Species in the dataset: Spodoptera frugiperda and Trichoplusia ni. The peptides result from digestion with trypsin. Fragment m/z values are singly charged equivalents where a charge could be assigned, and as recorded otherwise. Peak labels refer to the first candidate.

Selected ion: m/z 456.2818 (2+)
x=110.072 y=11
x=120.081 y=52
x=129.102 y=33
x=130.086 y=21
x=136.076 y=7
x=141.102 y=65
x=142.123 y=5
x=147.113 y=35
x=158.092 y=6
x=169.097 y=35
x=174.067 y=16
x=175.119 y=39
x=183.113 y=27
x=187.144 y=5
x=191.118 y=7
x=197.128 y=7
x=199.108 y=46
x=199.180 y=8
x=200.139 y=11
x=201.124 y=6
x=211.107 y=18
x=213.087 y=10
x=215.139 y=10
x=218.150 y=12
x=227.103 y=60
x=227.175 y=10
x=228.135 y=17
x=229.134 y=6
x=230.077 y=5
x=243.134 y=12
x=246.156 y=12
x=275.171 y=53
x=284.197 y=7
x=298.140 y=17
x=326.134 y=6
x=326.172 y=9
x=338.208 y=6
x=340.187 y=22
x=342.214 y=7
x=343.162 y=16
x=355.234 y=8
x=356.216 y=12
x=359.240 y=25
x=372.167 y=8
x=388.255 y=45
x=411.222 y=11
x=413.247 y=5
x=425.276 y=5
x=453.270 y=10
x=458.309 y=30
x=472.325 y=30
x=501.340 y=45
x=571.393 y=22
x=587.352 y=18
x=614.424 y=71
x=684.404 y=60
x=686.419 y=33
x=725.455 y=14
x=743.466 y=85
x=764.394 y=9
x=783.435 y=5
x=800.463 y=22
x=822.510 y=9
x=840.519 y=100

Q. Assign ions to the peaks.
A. y1+ +K 147.113; y2+ +A 218.150; y3+ +G 275.171; y4+ +L 388.255; y5+ +L 501.340; y6+ +I 614.424; y7+ +E 743.466; y8+ +P 840.519; b2+ +AP 169.097; b3+ +E 298.140; b4+ +I 411.222; y1-H2O+ 129.102; y1-NH3+ 130.086; y2-H2O+ 200.139; y2-NH3+ 201.124; y7-H2O+ 725.455; y8-H2O+ 822.510; a2+ 141.102; int(PE-CO) 199.108; int(IL-CO) 199.180; int(EI-CO) 215.139; int(PE) 227.103; int(IL) 227.175; int(EI) 243.134; int(LLG) 284.197; int(EIL-H2O) 338.208; int(PEI) 340.187; int(LLGA) 355.234; int(EIL) 356.216; int(PEIL) 453.270

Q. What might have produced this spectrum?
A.
1. APEILLGAK (99%)

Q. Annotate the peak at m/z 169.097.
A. The ion b2+ gives the peak at m/z 169.097; it corresponds to the first 2 residues (AP), charge 1+.

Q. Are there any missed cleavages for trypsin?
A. Zero.

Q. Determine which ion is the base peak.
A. m/z 840.519 is identified as y8+, representing the last 8 residues (PEILLGAK), charge 1+.

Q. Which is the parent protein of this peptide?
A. cyclin-dependent kinase (LOC118270113, A0A2H1V8G8, Spodoptera frugiperda), residues 169 to 177.